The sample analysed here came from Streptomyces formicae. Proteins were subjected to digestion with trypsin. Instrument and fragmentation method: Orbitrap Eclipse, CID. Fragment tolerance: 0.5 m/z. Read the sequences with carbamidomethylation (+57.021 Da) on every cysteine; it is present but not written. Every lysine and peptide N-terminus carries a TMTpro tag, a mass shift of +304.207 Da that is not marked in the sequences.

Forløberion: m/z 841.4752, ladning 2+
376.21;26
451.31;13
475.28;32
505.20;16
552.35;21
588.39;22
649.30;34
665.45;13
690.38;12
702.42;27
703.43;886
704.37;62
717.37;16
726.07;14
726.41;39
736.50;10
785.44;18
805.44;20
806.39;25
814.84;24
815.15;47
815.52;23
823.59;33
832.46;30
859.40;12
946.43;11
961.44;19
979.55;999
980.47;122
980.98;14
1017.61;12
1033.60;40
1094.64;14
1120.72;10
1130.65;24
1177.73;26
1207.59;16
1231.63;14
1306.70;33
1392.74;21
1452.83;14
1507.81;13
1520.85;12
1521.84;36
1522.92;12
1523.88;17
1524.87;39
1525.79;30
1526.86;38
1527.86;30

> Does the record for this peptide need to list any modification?
No, none.

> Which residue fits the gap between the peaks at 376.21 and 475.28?
The gap equals 99.07 and corresponds to valine (V), which has a residue mass of 99.07.

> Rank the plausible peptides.
AVIDPPPGLIDDR [secure, 99%]

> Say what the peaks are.
b1+ at 376.21, b2+ at 475.28, b3+ at 588.39, b4+ at 703.43, b4+ isotope at 704.37, prec-H2O++ at 832.46, y9+ at 979.55, y9+ isotope at 980.47, b8-H2O+ at 1033.60, y12+ at 1306.70, b11+ at 1392.74, b12+ at 1507.81

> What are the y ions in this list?
y9 and y12.

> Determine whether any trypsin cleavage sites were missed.
None.

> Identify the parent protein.
Ribosome maturation factor RimM (rimM, A0ABY3WP06), residues 158 to 170.

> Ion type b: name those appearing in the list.
b1, b2, b3, b4, b11 and b12.